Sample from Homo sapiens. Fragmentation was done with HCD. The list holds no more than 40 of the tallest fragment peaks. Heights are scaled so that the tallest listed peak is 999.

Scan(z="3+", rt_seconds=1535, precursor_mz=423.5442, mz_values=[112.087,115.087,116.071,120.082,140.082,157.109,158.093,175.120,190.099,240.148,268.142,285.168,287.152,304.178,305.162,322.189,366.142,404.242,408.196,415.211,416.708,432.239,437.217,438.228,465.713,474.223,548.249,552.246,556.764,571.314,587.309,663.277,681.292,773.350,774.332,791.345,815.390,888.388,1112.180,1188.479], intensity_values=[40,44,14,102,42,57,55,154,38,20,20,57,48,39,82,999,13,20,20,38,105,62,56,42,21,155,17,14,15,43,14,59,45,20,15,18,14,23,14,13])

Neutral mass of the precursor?
Evaluating 3 × (m/z − 1.00728) gives 1267.611 Da.

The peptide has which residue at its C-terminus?
Arginine, written R.

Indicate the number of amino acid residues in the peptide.
9 residues long.

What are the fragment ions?
mz,ion
175.12,y1
322.19,y2
437.22,y3
552.25,y4
681.29,y5
556.76,y8 2+
285.17,b2
432.24,b3
416.71,b6 2+
474.22,b7 2+
157.11,y1-H2O
158.09,y1-NH3
304.18,y2-H2O
305.16,y2-NH3
663.28,y5-H2O
548.25,y8-NH3 2+
268.14,b2-NH3
415.21,b3-NH3
571.31,b4-NH3
815.39,b6-NH3
408.20,b6-NH3 2+
465.71,b7-NH3 2+
404.24,a3
112.09,imm. R-NH3
120.08,imm. F

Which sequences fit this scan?
RQFREDDFR [confident]

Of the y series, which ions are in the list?
y1, y2, y3, y4, y5 and y8.

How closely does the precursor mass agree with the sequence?
Against the calculated m/z of 423.5425, the error is +3.9 ppm.

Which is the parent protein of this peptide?
Serine hydroxymethyltransferase, mitochondrial (SHMT2, P34897), residues 434 to 442.

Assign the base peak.
The peak at m/z 322.189 belongs to y2, i.e. the last 2 residues (FR), charge 1+.